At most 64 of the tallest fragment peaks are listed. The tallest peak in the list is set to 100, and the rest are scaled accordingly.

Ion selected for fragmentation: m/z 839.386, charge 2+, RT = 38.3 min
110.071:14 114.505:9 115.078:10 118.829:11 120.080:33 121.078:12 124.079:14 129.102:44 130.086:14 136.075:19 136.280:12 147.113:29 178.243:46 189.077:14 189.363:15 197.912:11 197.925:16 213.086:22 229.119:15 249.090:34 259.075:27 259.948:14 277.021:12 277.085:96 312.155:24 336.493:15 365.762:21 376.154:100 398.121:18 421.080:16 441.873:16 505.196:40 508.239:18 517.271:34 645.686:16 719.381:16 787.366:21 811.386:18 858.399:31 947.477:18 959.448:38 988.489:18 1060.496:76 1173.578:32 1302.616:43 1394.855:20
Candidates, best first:
  M(ox)EVEITTANFESYK (0.99)
PTMs: oxidation on M1; Molecular formula: C73H112N16O27S; Matched intensity: 64%; Cleavages seen: 8 of 13; Protein match: Thioredoxin (trxA, A0A0H5B082); Organism: Prevotella intermedia; Measured neutral mass: 1676.757 Da
Assignments:
ion	m/z
y1 +K	147.11
y6	787.37
y7 +A	858.40
y8 +T	959.45
y9 +T	1060.50
y10 +I	1173.58
y11 +E	1302.62
b2 +M(ox)E	277.09
b3 +V	376.15
b4 +E	505.20
y1-H2O	129.10
y1-NH3	130.09
y4-H2O	508.24
b2-CH4SO	213.09
b2-H2O	259.08
b3-CH4SO	312.16
a2	249.09
internal-EV	229.12
immonium F	120.08
immonium Y	136.08

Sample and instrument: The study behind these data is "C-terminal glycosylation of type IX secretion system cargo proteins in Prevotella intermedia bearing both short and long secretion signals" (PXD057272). The sample originates from Prevotella intermedia ATCC 25611 = DSM 20706. Sample details: strain: ATCC 25611; medium: brain-heart infusion and tryptic soy broth with hemin, vitamin K and cysteine; time: 24 h growth. The enzyme used for digestion was trypsin. What were the spectra measured on? Orbitrap Fusion Lumos.